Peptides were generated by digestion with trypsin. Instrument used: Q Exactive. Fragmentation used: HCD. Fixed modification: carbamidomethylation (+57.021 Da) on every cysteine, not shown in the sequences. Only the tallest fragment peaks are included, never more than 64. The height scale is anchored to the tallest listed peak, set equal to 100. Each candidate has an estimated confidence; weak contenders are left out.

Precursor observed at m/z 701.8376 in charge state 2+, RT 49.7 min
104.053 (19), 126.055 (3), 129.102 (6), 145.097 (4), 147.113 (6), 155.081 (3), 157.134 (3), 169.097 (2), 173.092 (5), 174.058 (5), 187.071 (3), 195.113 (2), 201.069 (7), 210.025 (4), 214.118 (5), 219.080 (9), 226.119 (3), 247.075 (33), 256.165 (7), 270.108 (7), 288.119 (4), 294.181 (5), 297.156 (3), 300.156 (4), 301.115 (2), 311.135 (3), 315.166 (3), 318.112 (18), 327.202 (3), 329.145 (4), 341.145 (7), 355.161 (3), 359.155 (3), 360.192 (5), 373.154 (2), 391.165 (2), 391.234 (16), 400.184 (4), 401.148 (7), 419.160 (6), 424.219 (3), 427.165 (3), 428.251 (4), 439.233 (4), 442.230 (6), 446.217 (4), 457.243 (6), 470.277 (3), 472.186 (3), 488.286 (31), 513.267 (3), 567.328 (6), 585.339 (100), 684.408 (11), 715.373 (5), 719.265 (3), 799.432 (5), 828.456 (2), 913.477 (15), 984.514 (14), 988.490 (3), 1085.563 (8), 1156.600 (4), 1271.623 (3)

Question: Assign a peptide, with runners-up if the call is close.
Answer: MDATANDVPPPFK
Reliability: confident

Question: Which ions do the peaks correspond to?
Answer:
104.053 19 imm M
126.055 3 unassigned
129.102 6 y1-H2O
145.097 4 AT-CO internal
147.113 6 y1
155.081 3 AT-H2O internal
157.134 3 unassigned
169.097 2 unassigned
173.092 5 AT internal
174.058 5 unassigned
187.071 3 DA internal
195.113 2 PP internal
201.069 7 unassigned
210.025 4 unassigned
214.118 5 unassigned
219.080 9 a2
226.119 3 unassigned
247.075 33 b2
256.165 7 unassigned
270.108 7 DAT-H2O internal
288.119 4 DAT internal
294.181 5 y2
297.156 3 unassigned
300.156 4 unassigned
301.115 2 AND internal
311.135 3 unassigned
315.166 3 unassigned
318.112 18 b3
327.202 3 unassigned
329.145 4 NDV internal
341.145 7 unassigned
355.161 3 unassigned
359.155 3 DATA internal
360.192 5 unassigned
373.154 2 unassigned
391.165 2 a4
391.234 16 y3
400.184 4 ANDV internal
401.148 7 b4-H2O
419.160 6 b4
424.219 3 unassigned
427.165 3 unassigned
428.251 4 unassigned
439.233 4 PPPF internal
442.230 6 unassigned
446.217 4 unassigned
457.243 6 y8++
470.277 3 y4-H2O
472.186 3 b5-H2O
488.286 31 y4
513.267 3 unassigned
567.328 6 unassigned
585.339 100 y5
684.408 11 y6
715.373 5 unassigned
719.265 3 b7
799.432 5 y7
828.456 2 unassigned
913.477 15 y8
984.514 14 y9
988.490 3 unassigned
1085.563 8 y10
1156.600 4 y11
1271.623 3 y12

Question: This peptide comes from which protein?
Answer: Protein disulfide-isomerase (PLOB_00018854, A0ABN8NJQ1), residues 422 to 434.

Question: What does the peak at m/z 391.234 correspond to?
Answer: m/z 391.234 represents y3, namely the last 3 residues (PFK), charge 1+.

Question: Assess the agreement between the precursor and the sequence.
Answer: m/z (calc) = 701.8372; error = +0.6 ppm.

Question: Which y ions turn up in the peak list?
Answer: y1, y2, y3, y4, y5, y6, y7, y8, y9, y10, y11 and y12.